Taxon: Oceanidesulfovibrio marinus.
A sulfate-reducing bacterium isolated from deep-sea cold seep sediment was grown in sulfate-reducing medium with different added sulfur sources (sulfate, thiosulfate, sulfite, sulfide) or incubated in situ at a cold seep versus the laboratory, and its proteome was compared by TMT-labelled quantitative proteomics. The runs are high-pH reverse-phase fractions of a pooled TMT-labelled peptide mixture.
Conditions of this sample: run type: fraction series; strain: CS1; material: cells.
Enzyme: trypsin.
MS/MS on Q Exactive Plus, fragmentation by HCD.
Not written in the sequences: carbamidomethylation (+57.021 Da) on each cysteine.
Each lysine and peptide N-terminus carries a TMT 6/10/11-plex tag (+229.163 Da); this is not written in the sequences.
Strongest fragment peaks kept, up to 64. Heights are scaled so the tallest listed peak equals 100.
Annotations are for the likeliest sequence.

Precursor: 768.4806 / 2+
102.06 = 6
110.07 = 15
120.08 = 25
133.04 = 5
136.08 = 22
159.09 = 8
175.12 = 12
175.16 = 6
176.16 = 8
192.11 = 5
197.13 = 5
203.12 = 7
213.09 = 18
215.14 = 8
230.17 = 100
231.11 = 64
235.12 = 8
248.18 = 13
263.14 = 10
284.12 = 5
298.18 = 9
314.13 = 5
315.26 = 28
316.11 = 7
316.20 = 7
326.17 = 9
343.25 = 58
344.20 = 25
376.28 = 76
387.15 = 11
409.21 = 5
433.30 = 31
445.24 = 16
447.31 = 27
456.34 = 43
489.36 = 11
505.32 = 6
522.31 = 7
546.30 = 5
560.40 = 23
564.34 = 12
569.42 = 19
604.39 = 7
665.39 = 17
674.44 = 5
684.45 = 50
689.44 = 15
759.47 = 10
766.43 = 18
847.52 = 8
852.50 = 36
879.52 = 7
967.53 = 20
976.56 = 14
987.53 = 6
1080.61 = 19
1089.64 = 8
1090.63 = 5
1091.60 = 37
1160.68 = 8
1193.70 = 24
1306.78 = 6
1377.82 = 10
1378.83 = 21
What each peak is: cleaved tag 230.17 | y1 376.28 | b1 343.25 | b4 684.45 | b2 456.34 | y5 852.50 | a1 315.26 | y2 447.31 | y8 1193.70 | y3 560.40 | Y immonium 136.08 | y6 967.53 | b3 569.42 | y7 1080.61 | y4 689.44 | b6 976.56 | parent-H2O(2+) 759.47 | b8 1160.68 | b7 1089.64 | b5 847.52 | E immonium 102.06
Candidate sequences:
#1 ILLDYELAK - 0.99
Elemental formula: C67[13C]8H124N12[15N]2O19
Intensity explained: 54%
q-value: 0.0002
Residues whose order the peaks leave open: none